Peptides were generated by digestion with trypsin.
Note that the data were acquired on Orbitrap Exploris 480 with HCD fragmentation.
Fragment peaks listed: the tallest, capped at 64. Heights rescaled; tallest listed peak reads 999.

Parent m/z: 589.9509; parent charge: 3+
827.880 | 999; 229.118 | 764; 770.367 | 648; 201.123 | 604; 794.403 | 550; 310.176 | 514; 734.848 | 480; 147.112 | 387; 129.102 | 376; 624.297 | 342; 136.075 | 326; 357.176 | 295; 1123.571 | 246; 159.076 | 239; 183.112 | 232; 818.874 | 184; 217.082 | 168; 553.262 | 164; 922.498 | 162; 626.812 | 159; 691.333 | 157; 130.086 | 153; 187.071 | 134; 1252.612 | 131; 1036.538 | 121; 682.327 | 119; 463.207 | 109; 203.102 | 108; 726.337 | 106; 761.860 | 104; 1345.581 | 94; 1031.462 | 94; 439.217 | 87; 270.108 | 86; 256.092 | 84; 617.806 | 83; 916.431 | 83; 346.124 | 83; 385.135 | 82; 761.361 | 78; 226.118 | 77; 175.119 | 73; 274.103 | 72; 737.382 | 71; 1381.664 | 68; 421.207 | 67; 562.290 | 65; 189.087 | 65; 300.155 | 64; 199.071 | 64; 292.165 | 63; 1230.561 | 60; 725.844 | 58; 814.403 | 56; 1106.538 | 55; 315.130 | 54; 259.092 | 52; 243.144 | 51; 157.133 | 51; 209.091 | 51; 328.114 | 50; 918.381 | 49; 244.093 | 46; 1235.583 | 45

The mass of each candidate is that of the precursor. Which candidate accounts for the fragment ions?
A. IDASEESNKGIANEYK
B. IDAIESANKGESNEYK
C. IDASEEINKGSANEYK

Answer: A

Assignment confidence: 99%
Interpreted peaks:
ion	m/z
y1-H2O	129.102
y1-NH3	130.086
immonium Y	136.075
y1	147.112
int. AS	159.076
int. DA	187.071
int. SE-CO	189.087
int. SE-H2O	199.071
a2	201.123
int. SE	217.082
b2	229.118
int. NK	243.144
int. NE	244.093
int. DAS-H2O	256.092
int. EE	259.092
int. DAS	274.103
y2-H2O	292.165
b3	300.155
y2	310.176
int. ANE	315.130
int. SEE-H2O	328.114
int. SEE	346.124
y3-H2O	421.207
y3	439.217
y4	553.262
y10++	562.290
y11-H2O++	617.806
y5	624.297
y11++	626.812
y12-H2O++	682.327
y12++	691.333
y13-H2O++	725.844
y13-NH3++	726.337
y13++	734.848
y6	737.382
y14-H2O++	761.361
y14-NH3++	761.860
y14++	770.367
y7	794.403
y15-H2O++	818.874
y15++	827.880
y8	922.498
b10	1031.462
y9	1036.538
y10-NH3	1106.538
y10	1123.571
y11-NH3	1235.583
y11	1252.612
y12	1381.664